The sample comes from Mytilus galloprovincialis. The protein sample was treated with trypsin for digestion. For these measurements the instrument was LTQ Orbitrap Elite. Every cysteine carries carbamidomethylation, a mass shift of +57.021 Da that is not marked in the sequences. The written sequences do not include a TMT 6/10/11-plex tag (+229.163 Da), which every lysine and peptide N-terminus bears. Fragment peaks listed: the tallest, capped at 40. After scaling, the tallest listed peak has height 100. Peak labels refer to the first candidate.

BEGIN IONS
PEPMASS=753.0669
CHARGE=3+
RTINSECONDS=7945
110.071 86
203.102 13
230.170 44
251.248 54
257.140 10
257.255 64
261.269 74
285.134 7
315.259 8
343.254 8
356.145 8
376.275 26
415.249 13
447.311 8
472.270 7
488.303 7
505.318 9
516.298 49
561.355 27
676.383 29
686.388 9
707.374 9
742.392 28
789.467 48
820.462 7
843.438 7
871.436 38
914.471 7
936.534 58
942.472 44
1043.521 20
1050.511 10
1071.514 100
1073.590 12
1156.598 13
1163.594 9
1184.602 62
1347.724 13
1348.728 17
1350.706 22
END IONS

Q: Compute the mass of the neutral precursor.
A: 2256.179 Da, obtained as 3 × (m/z − 1.00728).

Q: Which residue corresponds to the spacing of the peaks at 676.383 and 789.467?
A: The residue matching the gap of 113.084 is leucine or isoleucine (L/I), residue mass 113.084.

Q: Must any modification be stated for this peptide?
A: No, none to report.

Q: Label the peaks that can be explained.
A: {"110.07": "immonium H", "230.17": "cleaved tag", "257.14": "int. HF-CO", "285.13": "int. HF", "356.15": "int. PEE", "376.28": "y1", "415.25": "b2", "447.31": "y2", "488.30": "a3", "516.30": "b3", "561.36": "y3", "676.38": "y4", "742.39": "b5", "789.47": "y5", "843.44": "a6", "871.44": "b6", "914.47": "a7", "936.53": "y6", "942.47": "b7", "1043.52": "a8", "1071.51": "b8", "1073.59": "y7", "1156.60": "a9", "1184.60": "b9"}

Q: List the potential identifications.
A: GQTPEEAELHFLDNAK, probability 99%